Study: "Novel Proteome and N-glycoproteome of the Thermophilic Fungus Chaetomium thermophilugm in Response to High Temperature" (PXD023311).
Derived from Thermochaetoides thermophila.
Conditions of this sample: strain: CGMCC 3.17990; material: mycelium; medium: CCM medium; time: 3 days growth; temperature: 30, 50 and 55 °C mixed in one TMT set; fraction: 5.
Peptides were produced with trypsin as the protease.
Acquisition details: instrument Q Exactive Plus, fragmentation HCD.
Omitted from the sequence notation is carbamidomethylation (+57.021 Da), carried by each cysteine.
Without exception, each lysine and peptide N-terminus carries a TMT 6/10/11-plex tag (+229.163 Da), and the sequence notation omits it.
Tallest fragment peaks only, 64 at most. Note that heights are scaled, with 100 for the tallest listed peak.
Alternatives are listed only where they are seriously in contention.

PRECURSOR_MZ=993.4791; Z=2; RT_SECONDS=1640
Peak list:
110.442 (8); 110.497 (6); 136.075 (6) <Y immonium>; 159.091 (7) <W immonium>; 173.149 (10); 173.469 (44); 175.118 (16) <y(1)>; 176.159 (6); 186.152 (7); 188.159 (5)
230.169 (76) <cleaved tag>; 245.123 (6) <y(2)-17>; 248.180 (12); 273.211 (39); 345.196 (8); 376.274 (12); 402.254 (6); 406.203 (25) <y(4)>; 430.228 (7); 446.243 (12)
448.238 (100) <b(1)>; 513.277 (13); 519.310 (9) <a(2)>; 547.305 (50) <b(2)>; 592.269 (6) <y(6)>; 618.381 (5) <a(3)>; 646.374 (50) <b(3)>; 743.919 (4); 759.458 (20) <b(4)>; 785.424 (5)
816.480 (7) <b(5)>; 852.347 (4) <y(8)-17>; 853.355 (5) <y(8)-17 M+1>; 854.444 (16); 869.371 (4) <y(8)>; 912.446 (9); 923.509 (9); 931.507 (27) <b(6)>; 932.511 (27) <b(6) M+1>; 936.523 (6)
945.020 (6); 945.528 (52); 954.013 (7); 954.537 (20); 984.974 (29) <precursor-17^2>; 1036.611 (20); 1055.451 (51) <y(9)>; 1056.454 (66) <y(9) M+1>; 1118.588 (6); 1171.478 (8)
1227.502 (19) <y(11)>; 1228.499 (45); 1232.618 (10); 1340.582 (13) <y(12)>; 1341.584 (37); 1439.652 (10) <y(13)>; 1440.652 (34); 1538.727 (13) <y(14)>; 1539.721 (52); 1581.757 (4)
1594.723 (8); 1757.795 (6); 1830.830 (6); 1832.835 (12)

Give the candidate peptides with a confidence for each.
W(diox)VVIGDWNYGEGSSR
How sure: 90%

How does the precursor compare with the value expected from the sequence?
Since the calculated m/z is 993.4814, the error works out to -2.3 ppm.